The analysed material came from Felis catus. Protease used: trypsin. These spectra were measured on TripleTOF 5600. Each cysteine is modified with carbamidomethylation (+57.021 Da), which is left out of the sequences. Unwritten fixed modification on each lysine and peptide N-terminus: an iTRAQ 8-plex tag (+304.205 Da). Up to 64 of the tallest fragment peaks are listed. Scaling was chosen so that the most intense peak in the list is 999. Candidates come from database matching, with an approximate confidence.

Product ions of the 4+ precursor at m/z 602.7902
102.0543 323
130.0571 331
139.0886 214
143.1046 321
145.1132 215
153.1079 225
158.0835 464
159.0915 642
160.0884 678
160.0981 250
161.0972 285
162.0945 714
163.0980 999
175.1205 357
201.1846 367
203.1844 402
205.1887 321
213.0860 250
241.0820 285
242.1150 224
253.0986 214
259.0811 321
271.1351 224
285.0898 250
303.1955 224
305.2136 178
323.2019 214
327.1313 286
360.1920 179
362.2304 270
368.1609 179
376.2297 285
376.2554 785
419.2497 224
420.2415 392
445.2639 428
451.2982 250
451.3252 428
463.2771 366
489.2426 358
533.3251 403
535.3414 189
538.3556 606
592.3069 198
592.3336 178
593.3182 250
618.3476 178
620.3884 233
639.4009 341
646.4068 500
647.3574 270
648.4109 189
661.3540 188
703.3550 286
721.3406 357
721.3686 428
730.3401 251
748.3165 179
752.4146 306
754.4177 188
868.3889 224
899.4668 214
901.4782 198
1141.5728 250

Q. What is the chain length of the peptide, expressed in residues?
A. Its length is 15 residues.

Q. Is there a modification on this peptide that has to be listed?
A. Yep: oxidation on M5.

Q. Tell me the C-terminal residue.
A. Lysine (K)

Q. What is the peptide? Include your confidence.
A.
1. ASEEM[+15.9949]ESQQQWDTSK, very high

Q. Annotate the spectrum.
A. imm E at 102.0543, imm W at 159.0915, intact tag at 305.2136, b1 at 376.2554, b2-H2O at 445.2639, y1 at 451.3252, b2 at 463.2771, y2 at 538.3556, b3 at 592.3336, y3 at 639.4009, b4-H2O at 703.3550, b4 at 721.3686, y4 at 754.4177, b5 at 868.3889

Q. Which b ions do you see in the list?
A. b1, b2, b3, b4 and b5.

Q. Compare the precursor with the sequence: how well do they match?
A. With a calculated m/z of 602.7928, the error comes to -4.4 ppm.

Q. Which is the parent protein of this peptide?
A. Spectrin beta chain (SPTBN1, A0ABI7VQT8), residues 2111 to 2125.

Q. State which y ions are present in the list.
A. y1, y2, y3 and y4.